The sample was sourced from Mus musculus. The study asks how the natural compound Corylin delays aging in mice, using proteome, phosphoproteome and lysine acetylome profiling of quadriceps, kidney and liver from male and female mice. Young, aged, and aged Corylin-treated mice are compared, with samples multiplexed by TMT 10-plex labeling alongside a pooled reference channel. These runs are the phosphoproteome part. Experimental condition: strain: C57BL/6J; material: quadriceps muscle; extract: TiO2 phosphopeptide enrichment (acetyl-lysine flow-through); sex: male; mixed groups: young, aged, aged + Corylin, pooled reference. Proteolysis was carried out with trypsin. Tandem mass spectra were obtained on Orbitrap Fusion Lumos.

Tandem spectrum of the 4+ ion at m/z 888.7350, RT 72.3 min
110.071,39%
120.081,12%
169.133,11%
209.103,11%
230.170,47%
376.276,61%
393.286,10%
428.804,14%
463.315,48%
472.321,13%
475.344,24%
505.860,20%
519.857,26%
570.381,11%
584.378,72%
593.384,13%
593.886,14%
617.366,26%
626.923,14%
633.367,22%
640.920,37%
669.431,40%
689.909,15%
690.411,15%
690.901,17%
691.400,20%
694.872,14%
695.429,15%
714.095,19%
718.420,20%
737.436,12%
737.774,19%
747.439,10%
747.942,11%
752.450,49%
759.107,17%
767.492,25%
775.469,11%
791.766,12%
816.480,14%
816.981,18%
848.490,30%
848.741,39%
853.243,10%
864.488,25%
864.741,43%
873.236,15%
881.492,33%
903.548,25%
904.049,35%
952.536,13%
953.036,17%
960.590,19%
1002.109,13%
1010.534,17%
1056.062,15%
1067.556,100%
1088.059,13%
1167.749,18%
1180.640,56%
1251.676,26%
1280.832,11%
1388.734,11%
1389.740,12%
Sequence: [+229.1629]-VK[+229.1629]VAS[+79.9663]IEIGPVSGQIM[+15.9949]HAIGEEGGYVK[+229.1629]
P(correct): 99%
Molecular formula: C147[13C]12H263N35[15N]3O48PS
Precursor error: +0.8 ppm
Intensity explained: 67%
Cleavages seen: 17 of 26
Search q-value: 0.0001
Protein's organism: Mus musculus
Order taken from the database: V1-V3, S5-E7, P10-V11, S12-Q14, I15-M16, G24-Y25
Interpreted peaks:
| m/z | ion |
|---|---|
| 376.276 | y1+ |
| 475.344 | y2+ |
| 695.429 | y4+ |
| 752.450 | y5+ |
| 881.492 | y6+ |
| 1010.534 | y7+ |
| 1067.556 | y8+ |
| 1180.640 | y9+ |
| 1251.676 | y10+ |
| 1388.734 | y11+ |
| 694.872 | y11++ |
| 393.286 | b3++ |
| 428.804 | b4++ |
| 633.367 | b7++ |
| 689.909 | b8++ |
| 718.420 | b9++ |
| 816.480 | b11++ |
| 952.536 | b14++ |
| 463.315 | b5-H3PO4++ |
| 519.857 | b6-H3PO4++ |
| 1167.749 | b7-H3PO4+ |
| 584.378 | b7-H3PO4++ |
| 1280.832 | b8-H3PO4+ |
| 640.920 | b8-H3PO4++ |
| 669.431 | b9-H3PO4++ |
| 767.492 | b11-H3PO4++ |
| 903.548 | b14-H3PO4++ |
| 209.103 | internal HA |
| 110.071 | Imm-H |
| 230.170 | whole tag |
| 690.411 | b8++ iso1 |
| 816.981 | b11++ iso1 |
| 904.049 | b14-H3PO4++ iso1 |
| 953.036 | b14++ iso1 |
| 1389.740 | y11+ iso1 |